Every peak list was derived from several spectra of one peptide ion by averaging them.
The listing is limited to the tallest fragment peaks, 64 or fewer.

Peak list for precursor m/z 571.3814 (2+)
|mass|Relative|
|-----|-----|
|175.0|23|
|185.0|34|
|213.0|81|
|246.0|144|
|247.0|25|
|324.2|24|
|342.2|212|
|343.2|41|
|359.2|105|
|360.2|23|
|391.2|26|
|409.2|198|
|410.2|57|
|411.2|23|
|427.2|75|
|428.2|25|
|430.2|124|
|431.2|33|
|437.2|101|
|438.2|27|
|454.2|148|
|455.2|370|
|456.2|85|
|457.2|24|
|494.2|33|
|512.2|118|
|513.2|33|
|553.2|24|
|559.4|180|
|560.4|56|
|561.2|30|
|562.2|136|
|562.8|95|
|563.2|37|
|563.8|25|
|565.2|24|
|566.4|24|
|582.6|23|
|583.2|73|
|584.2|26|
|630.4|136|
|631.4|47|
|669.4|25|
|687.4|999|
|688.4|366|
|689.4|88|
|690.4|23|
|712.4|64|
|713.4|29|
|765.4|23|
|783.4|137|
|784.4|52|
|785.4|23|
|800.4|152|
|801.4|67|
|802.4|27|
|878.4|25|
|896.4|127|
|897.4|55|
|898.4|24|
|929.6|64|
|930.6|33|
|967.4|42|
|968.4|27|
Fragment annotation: y2 +VK = 246.0, y3 +I = 359.2, y5 +SL = 559.4, y6 +K = 687.4, y7 +L = 800.4, b3 +VEI = 342.2, b4 +L = 455.2, b5 +K = 583.2, b7 +SL = 783.4, b8 +I = 896.4, y4-H2O = 454.2, y6-H2O = 669.4, b3-H2O = 324.2, b4-H2O = 437.2, b5-H2O = 565.2, b7-H2O = 765.4, b8-H2O = 878.4, a4 = 427.2, precursor-H2O++ = 562.2, y3 M+1 = 360.2, b4-H2O M+1 = 438.2, b4 M+1 = 456.2, y5 M+1 = 560.4, b5 M+1 = 584.2, y6 M+1 = 688.4, b7 M+1 = 784.4, y7 M+1 = 801.4, b8 M+1 = 897.4
Sequence: VEILKSLIVK [98%]
Monoisotopic mass: 1140.7482 Da
Residues the ladder does not order: V1-I3, S6-L7, V9-K10

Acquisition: The sample material stems from Danio rerio. Fragment ions were generated by CID. Fragment masses are of low resolution, good to about 0.5 m/z.